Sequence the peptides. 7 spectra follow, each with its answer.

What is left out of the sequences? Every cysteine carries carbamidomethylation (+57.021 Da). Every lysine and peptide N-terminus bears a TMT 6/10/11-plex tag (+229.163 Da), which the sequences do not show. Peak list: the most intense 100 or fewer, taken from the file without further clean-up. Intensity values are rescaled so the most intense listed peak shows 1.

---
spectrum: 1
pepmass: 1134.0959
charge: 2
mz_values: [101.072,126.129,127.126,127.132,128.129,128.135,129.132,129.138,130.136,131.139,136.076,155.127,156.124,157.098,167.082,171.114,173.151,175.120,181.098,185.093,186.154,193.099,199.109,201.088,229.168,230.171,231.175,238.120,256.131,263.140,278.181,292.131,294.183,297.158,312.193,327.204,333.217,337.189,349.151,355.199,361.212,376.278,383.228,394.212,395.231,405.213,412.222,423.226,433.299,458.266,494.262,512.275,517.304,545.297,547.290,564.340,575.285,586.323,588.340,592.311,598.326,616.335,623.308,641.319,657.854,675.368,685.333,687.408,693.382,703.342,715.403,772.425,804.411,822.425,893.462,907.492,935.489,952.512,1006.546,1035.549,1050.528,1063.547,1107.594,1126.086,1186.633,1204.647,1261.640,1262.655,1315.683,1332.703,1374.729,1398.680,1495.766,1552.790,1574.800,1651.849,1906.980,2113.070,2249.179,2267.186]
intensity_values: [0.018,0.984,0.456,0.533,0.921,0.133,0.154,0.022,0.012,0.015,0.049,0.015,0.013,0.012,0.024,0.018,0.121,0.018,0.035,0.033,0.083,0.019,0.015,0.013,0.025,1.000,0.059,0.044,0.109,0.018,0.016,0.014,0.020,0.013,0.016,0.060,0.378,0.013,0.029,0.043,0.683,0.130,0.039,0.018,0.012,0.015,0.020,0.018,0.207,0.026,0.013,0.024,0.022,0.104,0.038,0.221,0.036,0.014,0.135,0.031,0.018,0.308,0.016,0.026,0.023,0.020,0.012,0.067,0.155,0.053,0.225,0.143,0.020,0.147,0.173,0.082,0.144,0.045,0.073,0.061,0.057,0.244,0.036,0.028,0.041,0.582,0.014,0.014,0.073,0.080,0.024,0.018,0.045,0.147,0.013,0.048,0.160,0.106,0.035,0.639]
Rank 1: MPSAVGYQPTLAEEMGK
Assignment confidence: near certain, 99%
Calculated mass: 2266.1743 Da; Precursor mass error: +1.3 ppm; Bonds covered: 16 of 16; Species: Cupriavidus necator
Peak annotations: [(101.07, "imm. Q"), (126.13, "tag reporter"), (127.13, "tag reporter"), (127.13, "tag reporter"), (128.13, "tag reporter"), (128.14, "tag reporter"), (129.13, "tag reporter"), (129.14, "tag reporter"), (130.14, "tag reporter"), (131.14, "tag reporter"), (136.08, "imm. Y"), (157.10, "internal VG"), (167.08, "internal PS-H2O"), (171.11, "internal AV"), (181.10, "internal PT-H2O"), (185.09, "internal PS"), (199.11, "internal PT"), (201.09, "internal AE"), (230.17, "cleaved tag"), (231.18, "cleaved tag isotope"), (238.12, "internal PSA-H2O"), (256.13, "internal PSA"), (292.13, "internal YQ"), (294.18, "internal PTL-H2O"), (312.19, "internal PTL"), (333.22, "a1"), (349.15, "internal GYQ"), (355.20, "internal PSAV"), (361.21, "b1"), (376.28, "y1"), (383.23, "internal PTLA"), (412.22, "internal PSAVG"), (433.30, "y2"), (458.27, "b2"), (512.28, "internal PTLAE"), (517.30, "a3"), (545.30, "b3"), (564.34, "y3"), (575.29, "internal PSAVGY"), (588.34, "a4"), (598.33, "b4-H2O"), (616.34, "b4"), (641.32, "internal PTLAEE"), (657.85, "y10-H2O²⁺"), (675.37, "y4-H2O"), (687.41, "a5"), (693.38, "y4"), (715.40, "b5"), (772.43, "b6"), (804.41, "y5-H2O"), (822.43, "y5"), (893.46, "y6"), (907.49, "a7"), (935.49, "b7"), (1006.55, "y7"), (1035.55, "a8"), (1063.55, "b8"), (1107.59, "y8"), (1186.63, "y9-H2O"), (1204.65, "y9"), (1261.64, "b10"), (1315.68, "y10-NH3"), (1332.70, "y10"), (1374.73, "b11"), (1495.77, "y11"), (1552.79, "y12"), (1574.80, "b13"), (1651.85, "y13"), (1906.98, "y16"), (2267.19, "parent")]

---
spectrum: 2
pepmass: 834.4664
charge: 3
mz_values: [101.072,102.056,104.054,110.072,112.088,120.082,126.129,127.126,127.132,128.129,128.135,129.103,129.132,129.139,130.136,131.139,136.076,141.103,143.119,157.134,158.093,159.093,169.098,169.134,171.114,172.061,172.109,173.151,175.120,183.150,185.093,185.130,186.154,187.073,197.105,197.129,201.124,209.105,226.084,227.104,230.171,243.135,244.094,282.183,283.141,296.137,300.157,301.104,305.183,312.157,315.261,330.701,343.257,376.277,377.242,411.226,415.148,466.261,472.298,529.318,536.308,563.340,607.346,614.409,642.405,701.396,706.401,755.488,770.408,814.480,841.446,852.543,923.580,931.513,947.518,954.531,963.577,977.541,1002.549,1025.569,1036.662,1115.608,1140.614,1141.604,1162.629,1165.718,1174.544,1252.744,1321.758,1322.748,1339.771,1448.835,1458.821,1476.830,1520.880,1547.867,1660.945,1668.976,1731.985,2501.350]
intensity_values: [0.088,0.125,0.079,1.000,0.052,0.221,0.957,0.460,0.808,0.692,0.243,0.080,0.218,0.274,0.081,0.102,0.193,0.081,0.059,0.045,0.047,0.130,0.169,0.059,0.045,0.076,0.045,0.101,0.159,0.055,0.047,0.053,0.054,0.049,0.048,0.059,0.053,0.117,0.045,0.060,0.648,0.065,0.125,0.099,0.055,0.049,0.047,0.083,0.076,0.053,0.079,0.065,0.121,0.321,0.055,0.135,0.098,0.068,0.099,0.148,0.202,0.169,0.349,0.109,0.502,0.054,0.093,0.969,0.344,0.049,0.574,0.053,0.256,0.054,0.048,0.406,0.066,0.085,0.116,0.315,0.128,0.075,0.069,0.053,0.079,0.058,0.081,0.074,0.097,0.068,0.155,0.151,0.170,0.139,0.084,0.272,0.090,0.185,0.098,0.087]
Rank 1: IEGIIPALESSHAIAYACK
Assignment confidence: near certain, 99%
Calculated mass: 2500.3765 Da; Precursor mass error: +0.3 ppm; Bonds covered: 17 of 18; Species: Cupriavidus necator
Peak annotations: [(102.06, "imm. E"), (110.07, "imm. H"), (126.13, "tag reporter"), (127.13, "tag reporter"), (127.13, "tag reporter"), (128.13, "tag reporter"), (128.14, "tag reporter"), (129.13, "tag reporter"), (129.14, "tag reporter"), (130.14, "tag reporter"), (131.14, "tag reporter"), (136.08, "imm. Y"), (141.10, "internal PA-CO"), (143.12, "internal GI-CO"), (157.13, "internal AL-CO"), (169.10, "internal PA"), (171.11, "internal GI"), (185.13, "internal AL"), (187.07, "internal EG"), (209.11, "internal HA"), (230.17, "cleaved tag"), (243.14, "internal LE"), (282.18, "internal IPA"), (296.14, "internal SHA"), (300.16, "internal EGI"), (315.26, "a1"), (343.26, "b1"), (376.28, "y1"), (411.23, "internal PALE"), (472.30, "b2"), (529.32, "b3"), (536.31, "y2"), (607.35, "y3"), (614.41, "a4"), (642.41, "b4"), (755.49, "b5"), (770.41, "y4"), (841.45, "y5"), (852.54, "b6"), (923.58, "b7"), (954.53, "y6"), (1025.57, "y7"), (1036.66, "b8"), (1162.63, "y8"), (1252.74, "b10"), (1321.76, "b11-H2O"), (1339.77, "b11"), (1448.84, "a12"), (1458.82, "b12-H2O"), (1476.83, "b12"), (1547.87, "b13"), (1660.95, "b14"), (1731.99, "b15")]

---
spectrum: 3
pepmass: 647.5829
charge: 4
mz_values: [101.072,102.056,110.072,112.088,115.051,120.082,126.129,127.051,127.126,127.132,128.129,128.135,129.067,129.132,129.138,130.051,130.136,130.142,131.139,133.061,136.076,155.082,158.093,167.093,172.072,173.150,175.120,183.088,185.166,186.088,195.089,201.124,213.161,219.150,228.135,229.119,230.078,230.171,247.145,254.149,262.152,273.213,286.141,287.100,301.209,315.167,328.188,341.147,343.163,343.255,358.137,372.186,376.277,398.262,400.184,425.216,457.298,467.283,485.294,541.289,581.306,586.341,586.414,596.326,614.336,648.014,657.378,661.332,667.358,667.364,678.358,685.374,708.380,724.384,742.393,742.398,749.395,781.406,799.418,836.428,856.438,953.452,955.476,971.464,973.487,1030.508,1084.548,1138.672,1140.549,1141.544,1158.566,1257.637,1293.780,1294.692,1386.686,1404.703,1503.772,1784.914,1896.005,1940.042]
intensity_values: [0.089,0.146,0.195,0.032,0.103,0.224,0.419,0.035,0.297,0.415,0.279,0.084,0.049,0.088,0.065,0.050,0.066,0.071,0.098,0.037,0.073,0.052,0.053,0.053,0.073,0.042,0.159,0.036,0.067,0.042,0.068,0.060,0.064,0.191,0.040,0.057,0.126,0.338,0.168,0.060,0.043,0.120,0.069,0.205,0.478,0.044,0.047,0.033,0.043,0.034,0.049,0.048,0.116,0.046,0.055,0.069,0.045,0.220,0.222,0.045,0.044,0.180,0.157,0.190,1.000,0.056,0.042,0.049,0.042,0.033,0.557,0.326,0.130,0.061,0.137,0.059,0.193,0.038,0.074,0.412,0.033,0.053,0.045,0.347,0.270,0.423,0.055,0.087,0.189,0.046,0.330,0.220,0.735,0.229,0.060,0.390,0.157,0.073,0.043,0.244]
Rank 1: APSEAGGGDLVFVQGHSAPGVYSR
Assignment confidence: near certain, 99%
Calculated mass: 2586.3030 Da; Precursor mass error: -0.2 ppm; Bonds covered: 22 of 23; Species: Cupriavidus necator
Peak annotations: [(101.07, "imm. Q"), (102.06, "imm. E"), (110.07, "imm. H"), (112.09, "imm. R-NH3"), (115.05, "internal GG"), (120.08, "imm. F"), (126.13, "tag reporter"), (127.13, "tag reporter"), (127.13, "tag reporter"), (128.13, "tag reporter"), (128.14, "tag reporter"), (129.07, "internal AG"), (129.13, "tag reporter"), (129.14, "tag reporter"), (130.14, "tag reporter"), (130.14, "tag reporter"), (131.14, "tag reporter"), (136.08, "imm. Y"), (155.08, "internal PG"), (158.09, "y1-NH3"), (167.09, "internal GH-CO"), (172.07, "internal GGG"), (175.12, "y1"), (185.17, "internal LV-CO"), (186.09, "internal QG"), (195.09, "internal GH"), (201.12, "internal DL-CO"), (213.16, "internal LV"), (219.15, "internal VF-CO"), (228.14, "internal VQ"), (229.12, "internal DL"), (230.08, "internal GGD"), (230.17, "cleaved tag"), (247.15, "internal VF"), (254.15, "internal PGV"), (262.15, "y2"), (273.21, "a1"), (286.14, "internal GDL"), (287.10, "internal GGGD"), (301.21, "b1"), (328.19, "internal DLV"), (343.16, "internal GGDL"), (398.26, "b2"), (425.22, "y3"), (457.30, "a3"), (467.28, "b3-H2O"), (485.29, "b3"), (581.31, "y5"), (586.34, "a4"), (596.33, "b4-H2O"), (614.34, "b4"), (657.38, "a5"), (661.33, "y6-NH3"), (667.36, "b5-H2O"), (678.36, "y6"), (685.37, "b5"), (724.38, "b6-H2O"), (742.39, "b6"), (749.40, "y7"), (781.41, "b7-H2O"), (799.42, "b7"), (836.43, "y8"), (856.44, "b8"), (953.45, "b9-H2O"), (971.46, "b9"), (973.49, "y9"), (1030.51, "y10"), (1084.55, "b10"), (1140.55, "y11-H2O"), (1141.54, "y11-H2O isotope"), (1158.57, "y11"), (1257.64, "y12"), (1386.69, "y13-H2O"), (1404.70, "y13"), (1503.77, "y14")]

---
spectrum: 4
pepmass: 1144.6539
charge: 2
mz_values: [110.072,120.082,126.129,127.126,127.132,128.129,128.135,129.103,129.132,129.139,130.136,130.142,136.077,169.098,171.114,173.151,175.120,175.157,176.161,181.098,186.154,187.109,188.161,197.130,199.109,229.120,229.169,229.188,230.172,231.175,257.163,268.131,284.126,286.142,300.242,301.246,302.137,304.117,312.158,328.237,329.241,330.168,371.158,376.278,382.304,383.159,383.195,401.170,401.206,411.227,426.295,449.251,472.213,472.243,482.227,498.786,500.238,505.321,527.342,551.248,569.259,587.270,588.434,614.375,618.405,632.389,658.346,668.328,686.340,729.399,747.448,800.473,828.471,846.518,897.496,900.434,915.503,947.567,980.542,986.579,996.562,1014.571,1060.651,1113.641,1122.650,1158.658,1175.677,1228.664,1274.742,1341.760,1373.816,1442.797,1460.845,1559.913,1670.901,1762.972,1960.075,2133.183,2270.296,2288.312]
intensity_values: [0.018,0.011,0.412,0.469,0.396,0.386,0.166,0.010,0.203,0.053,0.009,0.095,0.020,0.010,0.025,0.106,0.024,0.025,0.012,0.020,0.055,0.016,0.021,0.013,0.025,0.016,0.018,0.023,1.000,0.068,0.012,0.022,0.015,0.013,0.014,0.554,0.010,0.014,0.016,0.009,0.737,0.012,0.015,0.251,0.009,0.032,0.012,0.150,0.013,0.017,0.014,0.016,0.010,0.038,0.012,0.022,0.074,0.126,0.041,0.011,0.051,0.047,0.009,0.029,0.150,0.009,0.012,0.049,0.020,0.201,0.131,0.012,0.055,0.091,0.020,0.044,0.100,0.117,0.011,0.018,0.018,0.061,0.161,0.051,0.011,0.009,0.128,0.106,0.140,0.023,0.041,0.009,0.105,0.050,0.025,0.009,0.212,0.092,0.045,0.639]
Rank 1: VPTSDVSVVDLTVELEK
Assignment confidence: near certain, 99%
Calculated mass: 2287.2928 Da; Precursor mass error: +0.2 ppm; Bonds covered: 16 of 16; Species: Cupriavidus necator
Peak annotations: [(126.13, "tag reporter"), (127.13, "tag reporter"), (127.13, "tag reporter"), (128.13, "tag reporter"), (128.14, "tag reporter"), (129.13, "tag reporter"), (129.14, "tag reporter"), (130.14, "tag reporter"), (130.14, "tag reporter"), (169.10, "internal VS-H2O"), (171.11, "internal PT-CO"), (181.10, "internal PT-H2O"), (187.11, "internal VS"), (199.11, "internal PT"), (229.12, "internal DL"), (230.17, "cleaved tag"), (231.18, "cleaved tag isotope"), (268.13, "internal PTS-H2O"), (284.13, "internal SDV-H2O"), (286.14, "internal PTS"), (301.25, "a1"), (302.14, "internal SDV"), (304.12, "internal TSD"), (312.16, "internal DLT-H2O"), (329.24, "b1"), (330.17, "internal DLT"), (376.28, "y1"), (401.17, "internal PTSD"), (401.21, "internal DVSV"), (426.30, "b2"), (500.24, "internal PTSDV"), (505.32, "y2"), (527.34, "b3"), (587.27, "internal PTSDVS"), (614.38, "b4"), (618.41, "y3"), (729.40, "b5"), (747.45, "y4"), (800.47, "a6"), (828.47, "b6"), (846.52, "y5"), (897.50, "b7-H2O"), (915.50, "b7"), (947.57, "y6"), (980.54, "y16²⁺"), (986.58, "a8"), (996.56, "b8-H2O"), (1014.57, "b8"), (1060.65, "y7"), (1113.64, "b9"), (1158.66, "y8-NH3"), (1175.68, "y8"), (1228.66, "b10"), (1274.74, "y9"), (1341.76, "b11"), (1373.82, "y10"), (1442.80, "b12"), (1460.85, "y11"), (1559.91, "y12"), (1670.90, "b14"), (1960.08, "y16"), (2288.31, "parent")]

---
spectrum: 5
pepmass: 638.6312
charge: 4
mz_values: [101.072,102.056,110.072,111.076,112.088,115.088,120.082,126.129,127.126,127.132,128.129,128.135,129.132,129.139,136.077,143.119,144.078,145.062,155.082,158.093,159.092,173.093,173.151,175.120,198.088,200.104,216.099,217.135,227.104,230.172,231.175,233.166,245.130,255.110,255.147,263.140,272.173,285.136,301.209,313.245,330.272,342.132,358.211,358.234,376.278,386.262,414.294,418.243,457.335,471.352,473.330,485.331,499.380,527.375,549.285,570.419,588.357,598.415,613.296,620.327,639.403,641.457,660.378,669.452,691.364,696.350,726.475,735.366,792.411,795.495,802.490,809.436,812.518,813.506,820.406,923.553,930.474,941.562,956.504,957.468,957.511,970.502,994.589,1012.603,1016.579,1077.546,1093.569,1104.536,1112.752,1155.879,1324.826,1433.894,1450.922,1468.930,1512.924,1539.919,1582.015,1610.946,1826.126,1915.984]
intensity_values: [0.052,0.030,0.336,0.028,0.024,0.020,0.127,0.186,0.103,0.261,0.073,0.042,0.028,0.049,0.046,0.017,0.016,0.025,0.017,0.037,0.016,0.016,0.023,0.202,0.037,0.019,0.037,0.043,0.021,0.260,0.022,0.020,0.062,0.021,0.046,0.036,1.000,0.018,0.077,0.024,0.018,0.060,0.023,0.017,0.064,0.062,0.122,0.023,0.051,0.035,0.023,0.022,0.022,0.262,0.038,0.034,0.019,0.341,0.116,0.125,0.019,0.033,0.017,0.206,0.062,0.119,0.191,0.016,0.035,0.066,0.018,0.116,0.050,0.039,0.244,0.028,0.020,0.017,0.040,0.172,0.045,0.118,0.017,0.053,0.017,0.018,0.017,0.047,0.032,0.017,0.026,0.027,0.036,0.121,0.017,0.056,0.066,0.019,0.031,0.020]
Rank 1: AIIAAGSQAVKLPFIPEDPR
Assignment confidence: near certain, 99%
Calculated mass: 2550.4939 Da; Precursor mass error: +0.7 ppm; Bonds covered: 15 of 19; Species: Cupriavidus necator
Peak annotations: [(101.07, "imm. Q"), (102.06, "imm. E"), (112.09, "imm. R-NH3"), (120.08, "imm. F"), (126.13, "tag reporter"), (127.13, "tag reporter"), (127.13, "tag reporter"), (128.13, "tag reporter"), (128.14, "tag reporter"), (129.13, "tag reporter"), (129.14, "tag reporter"), (145.06, "internal GS"), (158.09, "y1-NH3"), (175.12, "y1"), (198.09, "internal SQ-H2O"), (200.10, "internal QA"), (216.10, "internal SQ"), (217.14, "internal PF-CO"), (227.10, "internal PE"), (230.17, "cleaved tag"), (231.18, "cleaved tag isotope"), (245.13, "internal PF"), (255.15, "y2-NH3"), (272.17, "y2"), (301.21, "b1"), (342.13, "internal PED"), (358.21, "internal LPF"), (414.29, "b2"), (457.34, "internal VK"), (471.35, "internal KL"), (499.38, "a3"), (527.38, "b3"), (570.42, "a4"), (598.42, "b4"), (613.30, "y5"), (641.46, "a5"), (669.45, "b5"), (726.48, "b6"), (795.50, "b7-H2O"), (813.51, "b7"), (923.55, "b8-H2O"), (941.56, "b8"), (970.50, "y8"), (994.59, "b9-H2O"), (1012.60, "b9"), (1450.92, "b11-H2O"), (1468.93, "b11"), (1539.92, "y11"), (1582.02, "b12"), (1610.95, "y12"), (1826.13, "b14")]

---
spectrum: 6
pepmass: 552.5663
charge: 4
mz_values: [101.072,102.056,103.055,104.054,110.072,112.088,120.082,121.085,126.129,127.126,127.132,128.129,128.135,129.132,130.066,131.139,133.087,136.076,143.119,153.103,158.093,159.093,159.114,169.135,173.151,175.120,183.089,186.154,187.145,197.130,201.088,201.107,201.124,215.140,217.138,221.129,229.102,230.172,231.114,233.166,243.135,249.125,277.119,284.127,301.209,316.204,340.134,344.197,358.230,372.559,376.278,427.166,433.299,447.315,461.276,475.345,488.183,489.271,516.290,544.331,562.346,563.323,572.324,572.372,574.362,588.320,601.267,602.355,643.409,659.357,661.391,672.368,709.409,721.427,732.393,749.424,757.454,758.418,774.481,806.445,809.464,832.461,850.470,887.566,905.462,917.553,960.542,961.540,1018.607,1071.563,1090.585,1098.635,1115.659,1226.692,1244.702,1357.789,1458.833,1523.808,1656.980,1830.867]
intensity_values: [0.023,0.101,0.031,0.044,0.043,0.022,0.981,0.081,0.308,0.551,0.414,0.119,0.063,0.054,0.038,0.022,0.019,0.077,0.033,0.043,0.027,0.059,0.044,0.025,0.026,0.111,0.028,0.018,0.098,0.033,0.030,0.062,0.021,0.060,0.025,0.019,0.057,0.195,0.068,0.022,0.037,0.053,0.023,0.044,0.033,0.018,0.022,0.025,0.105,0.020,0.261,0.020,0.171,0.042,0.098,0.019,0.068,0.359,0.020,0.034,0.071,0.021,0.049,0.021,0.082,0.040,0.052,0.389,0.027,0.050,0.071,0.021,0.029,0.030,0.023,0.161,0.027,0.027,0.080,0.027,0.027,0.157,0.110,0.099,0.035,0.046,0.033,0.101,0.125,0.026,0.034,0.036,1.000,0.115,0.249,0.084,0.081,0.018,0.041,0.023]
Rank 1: AGMIFTIEPMINAGKR
Assignment confidence: near certain, 99%
Calculated mass: 2206.2372 Da; Precursor mass error: -0.5 ppm; Bonds covered: 12 of 15; Species: Cupriavidus necator
Peak annotations: [(102.06, "imm. E"), (104.05, "imm. M"), (112.09, "imm. R-NH3"), (120.08, "imm. F"), (121.09, "imm. F isotope"), (126.13, "tag reporter"), (127.13, "tag reporter"), (127.13, "tag reporter"), (128.13, "tag reporter"), (128.14, "tag reporter"), (129.13, "tag reporter"), (131.14, "tag reporter"), (158.09, "y1-NH3"), (175.12, "y1"), (187.15, "internal TI-CO"), (197.13, "internal TI-H2O"), (201.11, "internal PM-CO"), (215.14, "internal TI"), (221.13, "internal FT-CO"), (229.10, "internal PM"), (230.17, "cleaved tag"), (231.11, "internal FT-H2O"), (243.14, "internal IE"), (249.13, "internal FT"), (301.21, "b1"), (358.23, "b2"), (372.56, "y8³⁺"), (461.28, "a3"), (489.27, "b3"), (572.37, "y3-NH3"), (574.36, "a4"), (602.36, "b4"), (643.41, "y4-NH3"), (721.43, "a5"), (749.42, "b5"), (757.45, "y5-NH3"), (774.48, "y5"), (832.46, "b6-H2O"), (850.47, "b6"), (887.57, "y6"), (1018.61, "y7"), (1098.64, "y8-NH3"), (1115.66, "y8"), (1226.69, "y9-H2O"), (1244.70, "y9"), (1357.79, "y10"), (1458.83, "y11")]

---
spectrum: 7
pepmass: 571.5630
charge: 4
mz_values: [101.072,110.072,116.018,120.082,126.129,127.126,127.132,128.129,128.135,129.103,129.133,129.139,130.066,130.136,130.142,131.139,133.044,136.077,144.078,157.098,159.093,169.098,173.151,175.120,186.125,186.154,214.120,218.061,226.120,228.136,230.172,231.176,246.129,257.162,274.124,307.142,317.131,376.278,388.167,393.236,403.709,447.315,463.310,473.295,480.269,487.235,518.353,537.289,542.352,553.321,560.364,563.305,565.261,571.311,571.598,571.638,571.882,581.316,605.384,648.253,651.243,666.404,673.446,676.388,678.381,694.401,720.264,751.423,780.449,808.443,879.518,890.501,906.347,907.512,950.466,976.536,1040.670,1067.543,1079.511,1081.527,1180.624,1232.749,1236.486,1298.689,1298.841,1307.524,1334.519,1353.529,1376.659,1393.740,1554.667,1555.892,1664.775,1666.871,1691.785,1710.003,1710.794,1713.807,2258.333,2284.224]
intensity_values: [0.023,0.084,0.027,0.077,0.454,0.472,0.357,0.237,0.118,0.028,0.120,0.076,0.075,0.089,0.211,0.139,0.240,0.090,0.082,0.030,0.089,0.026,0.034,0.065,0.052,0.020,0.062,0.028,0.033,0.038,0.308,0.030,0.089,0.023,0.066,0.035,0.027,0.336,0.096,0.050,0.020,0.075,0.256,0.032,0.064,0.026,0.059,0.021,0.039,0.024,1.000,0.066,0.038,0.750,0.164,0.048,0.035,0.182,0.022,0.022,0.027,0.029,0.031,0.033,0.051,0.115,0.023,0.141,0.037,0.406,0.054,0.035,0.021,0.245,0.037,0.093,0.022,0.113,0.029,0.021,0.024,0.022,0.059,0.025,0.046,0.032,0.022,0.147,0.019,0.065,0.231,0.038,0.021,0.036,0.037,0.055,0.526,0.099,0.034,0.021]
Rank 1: YSTLGGVCLNVGCIPSK
Assignment confidence: near certain, 99%
Calculated mass: 2282.2169 Da; Precursor mass error: +2.6 ppm; Bonds covered: 14 of 16; Species: Cupriavidus necator
Peak annotations: [(126.13, "tag reporter"), (127.13, "tag reporter"), (127.13, "tag reporter"), (128.13, "tag reporter"), (128.14, "tag reporter"), (129.10, "internal GV-CO"), (129.13, "tag reporter"), (129.14, "tag reporter"), (130.14, "tag reporter"), (130.14, "tag reporter"), (131.14, "tag reporter"), (133.04, "imm. C(cam)"), (136.08, "imm. Y"), (157.10, "internal GV"), (186.13, "internal NV-CO"), (214.12, "internal NV"), (218.06, "internal GC"), (228.14, "internal LN"), (230.17, "cleaved tag"), (231.18, "cleaved tag isotope"), (246.13, "internal CL-CO"), (274.12, "internal CL"), (317.13, "internal GVC"), (376.28, "y1"), (388.17, "internal CLN"), (393.24, "b1"), (463.31, "y2"), (480.27, "b2"), (487.24, "internal VCLN"), (542.35, "y3-H2O"), (553.32, "a3"), (560.36, "y3"), (563.31, "b3-H2O"), (581.32, "b3"), (666.40, "a4"), (673.45, "y4"), (676.39, "b4-H2O"), (694.40, "b4"), (751.42, "b5"), (780.45, "a6"), (808.44, "b6"), (879.52, "a7"), (890.50, "y6"), (907.51, "b7"), (1067.54, "b8"), (1180.62, "b9"), (1393.74, "b11")]

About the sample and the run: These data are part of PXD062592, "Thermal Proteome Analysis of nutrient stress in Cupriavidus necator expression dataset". Biological source: Cupriavidus necator H16. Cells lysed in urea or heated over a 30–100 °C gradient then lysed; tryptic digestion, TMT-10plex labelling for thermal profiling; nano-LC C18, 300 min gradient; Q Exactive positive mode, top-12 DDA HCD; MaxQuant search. Digestion was done with trypsin. These spectra were measured on Q Exactive. Multiply charged fragments may be listed at their singly charged m/z, since the data were charge-deconvoluted.